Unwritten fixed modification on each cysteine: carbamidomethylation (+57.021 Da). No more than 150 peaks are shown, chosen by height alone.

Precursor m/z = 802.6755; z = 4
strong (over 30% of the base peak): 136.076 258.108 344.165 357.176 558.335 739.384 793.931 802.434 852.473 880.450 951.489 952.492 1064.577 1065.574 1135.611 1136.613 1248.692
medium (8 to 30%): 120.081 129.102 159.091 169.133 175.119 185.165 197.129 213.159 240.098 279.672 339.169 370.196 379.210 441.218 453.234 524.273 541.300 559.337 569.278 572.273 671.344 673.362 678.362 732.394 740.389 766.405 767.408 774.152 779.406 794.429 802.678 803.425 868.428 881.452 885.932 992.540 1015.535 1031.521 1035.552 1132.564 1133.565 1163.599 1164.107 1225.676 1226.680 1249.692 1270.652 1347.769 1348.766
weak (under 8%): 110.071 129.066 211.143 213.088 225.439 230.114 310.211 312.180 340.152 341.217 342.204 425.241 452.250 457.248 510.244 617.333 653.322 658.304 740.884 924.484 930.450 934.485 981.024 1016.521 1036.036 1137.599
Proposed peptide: VLPVM[Oxidation]IDVGTDNENLLKDPLYLGLQEHR
Reliability: highly likely
Mods: oxidation on M5
Theoretical neutral mass: 3206.6645 Da
Error: +2.6 ppm
Matched intensity: 30%
Bond coverage: 12 of 27
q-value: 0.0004
Order not shown by the fragments: V1-L2, V4-N12, E13-K17, P19-L20, G23-L24
Peak labels:
110.071,imm(H)
136.076,imm(Y)
175.119,y1
185.165,a2
213.159,b2
310.211,b3
312.180,y2
339.169,ENL-H2O internal
341.217,NLL internal
344.165,PVM[Oxidation] internal
357.176,ENL internal
370.196,y6++
441.218,y3
457.248,LPVM[Oxidation] internal
569.278,y4
572.273,PVM[Oxidation]ID internal
671.344,PVM[Oxidation]IDV internal
739.384,y6
740.389,y6 isotope
766.405,b7-H2O
767.408,b7-H2O isotope
802.678,parent++++
852.473,y7
934.485,b17++
1015.535,y8
1031.521,b19-H2O++
1225.676,y10
1226.680,y10 isotope
1270.652,b12

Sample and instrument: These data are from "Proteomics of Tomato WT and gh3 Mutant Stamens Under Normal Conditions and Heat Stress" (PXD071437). The sample was sourced from Solanum lycopersicum. Sample conditions: strain: Micro-Tom; material: stamens from 10 mm floral buds. The proteins were cleaved with trypsin. What were the spectra measured on? Q Exactive.